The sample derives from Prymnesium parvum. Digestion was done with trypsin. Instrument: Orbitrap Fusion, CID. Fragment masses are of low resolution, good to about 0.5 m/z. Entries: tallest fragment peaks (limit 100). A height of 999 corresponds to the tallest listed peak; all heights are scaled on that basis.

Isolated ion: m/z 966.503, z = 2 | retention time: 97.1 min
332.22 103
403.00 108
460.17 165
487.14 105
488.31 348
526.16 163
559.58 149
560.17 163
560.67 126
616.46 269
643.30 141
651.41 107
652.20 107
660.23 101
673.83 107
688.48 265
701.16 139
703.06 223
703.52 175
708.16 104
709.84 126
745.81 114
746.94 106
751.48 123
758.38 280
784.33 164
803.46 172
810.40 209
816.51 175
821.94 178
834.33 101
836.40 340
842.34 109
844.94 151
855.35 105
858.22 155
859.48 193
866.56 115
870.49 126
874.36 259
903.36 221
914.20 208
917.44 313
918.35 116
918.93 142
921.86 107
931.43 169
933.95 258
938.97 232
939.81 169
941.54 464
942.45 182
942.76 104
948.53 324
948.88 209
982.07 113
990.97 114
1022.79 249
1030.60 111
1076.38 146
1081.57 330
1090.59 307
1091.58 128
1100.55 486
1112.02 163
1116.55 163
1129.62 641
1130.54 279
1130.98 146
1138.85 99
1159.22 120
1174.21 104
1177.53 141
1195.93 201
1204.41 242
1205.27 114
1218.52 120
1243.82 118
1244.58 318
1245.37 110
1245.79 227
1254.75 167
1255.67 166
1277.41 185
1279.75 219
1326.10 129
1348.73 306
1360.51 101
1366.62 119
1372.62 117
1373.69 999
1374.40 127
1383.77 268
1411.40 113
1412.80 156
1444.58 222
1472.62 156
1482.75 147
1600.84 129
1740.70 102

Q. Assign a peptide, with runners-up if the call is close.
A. FLAQVEDPESLSGATVLR, confident, 99%

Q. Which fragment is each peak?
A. 488.31 -> y_4, 616.46 -> y_6 +GA, 703.52 -> y_7 +S, 816.51 -> y_8 +L, 903.36 -> y_9 +S, 1129.62 -> y_11 +PE, 1244.58 -> y_12 +D, 1373.69 -> y_13 +E, 1472.62 -> y_14 +V, 1600.84 -> y_15 +Q, 836.40 -> y_16^2 +A, 332.22 -> b_3 +FLA, 460.17 -> b_4 +Q, 688.48 -> b_6 +VE, 803.46 -> b_7 +D, 1116.55 -> b_10 +PES, 1444.58 -> b_14, 1130.54 -> y_11 iso1

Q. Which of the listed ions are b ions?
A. b3, b4, b6, b7, b10 and b14.

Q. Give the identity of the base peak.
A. The peak at m/z 1373.69 belongs to y_13, i.e. the last 13 residues (EDPESLSGATVLR), charge 1+.

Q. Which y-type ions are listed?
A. y4, y6, y7, y8, y9, y11, y12, y13, y14, y15 and y16.

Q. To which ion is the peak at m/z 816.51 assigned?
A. Assignment for m/z 816.51: y_8, i.e. the last 8 residues (LSGATVLR), charge 1+.